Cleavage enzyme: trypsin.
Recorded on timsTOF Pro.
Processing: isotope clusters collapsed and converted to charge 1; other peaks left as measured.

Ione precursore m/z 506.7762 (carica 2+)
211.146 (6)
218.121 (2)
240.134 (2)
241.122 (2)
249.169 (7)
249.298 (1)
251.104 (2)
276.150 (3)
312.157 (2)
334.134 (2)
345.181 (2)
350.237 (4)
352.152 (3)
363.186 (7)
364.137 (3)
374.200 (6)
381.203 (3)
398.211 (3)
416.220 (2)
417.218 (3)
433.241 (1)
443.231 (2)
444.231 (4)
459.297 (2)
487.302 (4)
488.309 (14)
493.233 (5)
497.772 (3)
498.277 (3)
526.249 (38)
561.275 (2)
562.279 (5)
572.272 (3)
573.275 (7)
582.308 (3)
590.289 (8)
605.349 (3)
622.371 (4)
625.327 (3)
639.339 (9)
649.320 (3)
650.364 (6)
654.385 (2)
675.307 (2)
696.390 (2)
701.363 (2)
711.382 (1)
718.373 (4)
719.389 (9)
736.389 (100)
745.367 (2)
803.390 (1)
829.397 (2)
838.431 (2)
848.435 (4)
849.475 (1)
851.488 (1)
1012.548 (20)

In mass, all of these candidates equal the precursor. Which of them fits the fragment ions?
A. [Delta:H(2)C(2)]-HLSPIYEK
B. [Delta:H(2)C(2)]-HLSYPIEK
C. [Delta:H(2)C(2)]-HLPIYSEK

Best fit: C
Count of matched b and y ions: 3 for A, 3 for B and 8 for C.

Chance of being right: 0.90
Marked peaks:
a2	249.169
internal YS	251.104
y2	276.150
y3-H2O	345.181
y3	363.186
b4	487.302
prec-H2O^2+	497.772
prec-H2O^2+ iso1	498.277
y4	526.249
a5	622.371
y5	639.339
b5	650.364
y6-H2O	718.373
b6-H2O	719.389
y6	736.389
b7-H2O	848.435
y7	849.475
prec	1012.548